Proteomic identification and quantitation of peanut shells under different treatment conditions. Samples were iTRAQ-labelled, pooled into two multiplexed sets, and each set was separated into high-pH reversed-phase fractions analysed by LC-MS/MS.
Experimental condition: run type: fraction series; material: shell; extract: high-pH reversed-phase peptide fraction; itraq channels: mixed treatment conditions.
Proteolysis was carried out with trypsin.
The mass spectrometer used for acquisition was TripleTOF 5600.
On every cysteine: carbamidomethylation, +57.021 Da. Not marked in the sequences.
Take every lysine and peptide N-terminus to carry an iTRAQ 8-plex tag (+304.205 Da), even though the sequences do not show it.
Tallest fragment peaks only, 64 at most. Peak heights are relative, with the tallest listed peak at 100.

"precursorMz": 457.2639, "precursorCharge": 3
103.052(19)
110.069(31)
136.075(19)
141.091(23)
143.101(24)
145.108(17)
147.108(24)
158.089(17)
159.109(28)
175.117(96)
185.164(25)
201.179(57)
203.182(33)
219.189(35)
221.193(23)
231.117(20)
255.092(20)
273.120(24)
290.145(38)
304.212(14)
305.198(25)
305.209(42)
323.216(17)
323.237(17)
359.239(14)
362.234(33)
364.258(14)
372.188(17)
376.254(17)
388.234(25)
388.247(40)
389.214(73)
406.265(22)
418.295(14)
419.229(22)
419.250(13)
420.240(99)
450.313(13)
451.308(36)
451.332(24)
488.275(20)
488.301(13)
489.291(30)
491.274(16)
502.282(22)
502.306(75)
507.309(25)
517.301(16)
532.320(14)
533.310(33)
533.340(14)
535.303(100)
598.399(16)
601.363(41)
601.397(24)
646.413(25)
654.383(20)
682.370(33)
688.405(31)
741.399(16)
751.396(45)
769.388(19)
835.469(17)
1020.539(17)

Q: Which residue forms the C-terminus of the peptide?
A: R, arginine.

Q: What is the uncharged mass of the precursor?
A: A neutral mass of 1368.770 Da follows from (m/z − 1.00728) × 3.

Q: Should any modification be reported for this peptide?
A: The answer is no.

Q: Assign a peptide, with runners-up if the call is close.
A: {"TEFSVLVDR": "99%"}

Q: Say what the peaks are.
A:
158.089 → y1-17
175.117 → y1
273.120 → y2-17
290.145 → y2
372.188 → y3-17
389.214 → y3
406.265 → b1
502.306 → y4
507.309 → a2
517.301 → b2-18
535.303 → b2
601.363 → y5
654.383 → a3
682.370 → b3
688.405 → y6
751.396 → b4-18
769.388 → b4
835.469 → y7